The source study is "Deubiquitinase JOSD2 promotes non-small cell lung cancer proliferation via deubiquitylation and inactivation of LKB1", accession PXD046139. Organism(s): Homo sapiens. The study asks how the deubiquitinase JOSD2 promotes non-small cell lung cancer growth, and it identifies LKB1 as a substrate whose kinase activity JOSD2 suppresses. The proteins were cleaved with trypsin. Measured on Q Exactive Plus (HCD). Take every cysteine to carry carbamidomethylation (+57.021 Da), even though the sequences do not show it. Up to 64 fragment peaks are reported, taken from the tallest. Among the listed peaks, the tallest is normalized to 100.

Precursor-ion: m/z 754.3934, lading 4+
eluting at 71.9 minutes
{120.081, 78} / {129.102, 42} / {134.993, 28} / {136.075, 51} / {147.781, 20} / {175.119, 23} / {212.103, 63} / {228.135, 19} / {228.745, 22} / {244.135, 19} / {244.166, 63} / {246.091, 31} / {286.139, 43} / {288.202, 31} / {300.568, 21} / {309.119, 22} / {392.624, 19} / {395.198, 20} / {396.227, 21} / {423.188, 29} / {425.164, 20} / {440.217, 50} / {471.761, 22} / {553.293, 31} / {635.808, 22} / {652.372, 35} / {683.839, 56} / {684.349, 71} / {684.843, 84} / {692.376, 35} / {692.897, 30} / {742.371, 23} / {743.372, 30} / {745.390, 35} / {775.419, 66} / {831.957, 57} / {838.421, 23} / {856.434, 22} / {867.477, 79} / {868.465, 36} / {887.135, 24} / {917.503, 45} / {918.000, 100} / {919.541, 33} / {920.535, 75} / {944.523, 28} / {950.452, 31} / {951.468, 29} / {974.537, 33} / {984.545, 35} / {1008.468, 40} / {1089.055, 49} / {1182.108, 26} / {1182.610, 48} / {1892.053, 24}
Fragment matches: 175.119 (y_1 +R), 288.202 (y_2 +L), 920.535 (y_8), 775.419 (y_13++), 831.957 (y_14++ +L), 867.477 (y_15++ +A), 918.000 (y_16++ +T), 974.537 (y_17++ +L), 1089.055 (y_19++ +ND), 1182.108 (y_21++ +GE), 212.103 (b_2 +NP), 440.217 (b_4 +DI), 553.293 (b_5 +L), 652.372 (b_6 +V), 838.421 (b_8 +GE), 309.119 (b_3-H2O), 423.188 (b_4-NH3), 286.139 (internal VGE), 136.075 (immonium Y), 1182.610 (y_21++ iso1)
ID: NPDILVGENDLTALSYLHEPAVLHN[+0.9840]LR
ID confidence: 0.95
PTMs: deamidation on N25; Molecular formula: C134H212N36O43; Calculated monoisotopic mass: 3013.5509 Da; Mass error: -2.1 ppm; Backbone bonds with an ion: 13 of 26; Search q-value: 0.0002; Measured neutral mass: 3013.544 Da; Residues whose order the peaks leave open: N1-P2, D3-I4, G7-E8, N9-D10, S15-E19, P20-N25